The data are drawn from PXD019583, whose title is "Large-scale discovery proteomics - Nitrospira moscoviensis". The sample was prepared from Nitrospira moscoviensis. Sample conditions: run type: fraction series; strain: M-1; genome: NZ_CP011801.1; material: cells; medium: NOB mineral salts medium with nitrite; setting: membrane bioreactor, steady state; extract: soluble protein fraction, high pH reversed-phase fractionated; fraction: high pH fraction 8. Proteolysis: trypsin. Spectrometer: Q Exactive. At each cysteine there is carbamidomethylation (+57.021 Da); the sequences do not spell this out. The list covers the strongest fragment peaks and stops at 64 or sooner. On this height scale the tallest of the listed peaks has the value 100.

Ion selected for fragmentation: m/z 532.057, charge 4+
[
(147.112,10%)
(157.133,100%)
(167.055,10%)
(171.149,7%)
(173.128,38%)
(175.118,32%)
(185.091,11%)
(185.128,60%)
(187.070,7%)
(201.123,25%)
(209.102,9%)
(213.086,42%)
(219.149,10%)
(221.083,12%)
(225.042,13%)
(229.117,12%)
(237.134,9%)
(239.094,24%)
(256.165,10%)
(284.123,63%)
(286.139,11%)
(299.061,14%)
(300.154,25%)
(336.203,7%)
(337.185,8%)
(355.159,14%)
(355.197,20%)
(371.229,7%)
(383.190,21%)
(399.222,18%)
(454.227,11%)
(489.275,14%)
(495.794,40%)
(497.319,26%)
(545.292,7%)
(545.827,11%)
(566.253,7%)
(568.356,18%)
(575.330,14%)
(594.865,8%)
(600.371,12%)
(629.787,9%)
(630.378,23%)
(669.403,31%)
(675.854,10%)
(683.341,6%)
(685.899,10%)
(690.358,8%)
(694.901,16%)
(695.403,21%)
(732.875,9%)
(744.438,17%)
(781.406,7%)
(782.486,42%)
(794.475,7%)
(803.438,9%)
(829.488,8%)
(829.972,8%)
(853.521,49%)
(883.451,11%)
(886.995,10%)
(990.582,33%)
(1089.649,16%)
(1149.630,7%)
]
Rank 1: AIAPDAVVEAVVHALTAPRPK (very strong, 99%)
Modifications: none
Molecular formula: C96H161N27O27
Theoretical neutral mass: 2124.2055 Da
Backbone bonds with an ion: 16 of 20
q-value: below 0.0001
Source protein: Oxidoreductase, Glucose/ribitol dehydrogenase family (NITMOv2_2534, A0A0K2GED2)
Position in protein: 231-251
Taxon: Nitrospira moscoviensis
Measured neutral mass: 2124.199 Da
Residues the ladder does not order: A1-I2, A6-V7, P18-P20
Fragment matches:
[
(147.112,10%) "y1"
(157.133,100%) "a2"
(167.055,10%) "none"
(171.149,7%) "none"
(173.128,38%) "none"
(175.118,32%) "none"
(185.091,11%) "internal-PD-CO"
(185.128,60%) "b2"
(187.070,7%) "internal-DA"
(201.123,25%) "internal-VE-CO"
(209.102,9%) "internal-HA"
(213.086,42%) "internal-PD"
(219.149,10%) "none"
(221.083,12%) "none"
(225.042,13%) "none"
(229.117,12%) "internal-VE"
(237.134,9%) "internal-VH"
(239.094,24%) "none"
(256.165,10%) "b3"
(284.123,63%) "internal-APD"
(286.139,11%) "internal-DAV"
(299.061,14%) "none"
(300.154,25%) "internal-VEA"
(336.203,7%) "internal-VVH"
(337.185,8%) "none"
(355.159,14%) "internal-APDA"
(355.197,20%) "none"
(371.229,7%) "none"
(383.190,21%) "internal-PDAV"
(399.222,18%) "internal-AVVE"
(454.227,11%) "none"
(489.275,14%) "none"
(495.794,40%) "y9++"
(497.319,26%) "y4"
(545.292,7%) "none"
(545.827,11%) "none"
(566.253,7%) "none"
(568.356,18%) "y5"
(575.330,14%) "none"
(594.865,8%) "y11++"
(600.371,12%) "none"
(629.787,9%) "none"
(630.378,23%) "y12++"
(669.403,31%) "y6"
(675.854,10%) "none"
(683.341,6%) "none"
(685.899,10%) "y13-H2O++"
(690.358,8%) "none"
(694.901,16%) "y13++"
(695.403,21%) "y13++ isotope"
(732.875,9%) "none"
(744.438,17%) "y14++"
(781.406,7%) "none"
(782.486,42%) "y7"
(794.475,7%) "none"
(803.438,9%) "none"
(829.488,8%) "y16++"
(829.972,8%) "none"
(853.521,49%) "y8"
(883.451,11%) "none"
(886.995,10%) "y17++"
(990.582,33%) "y9"
(1089.649,16%) "y10"
(1149.630,7%) "none"
]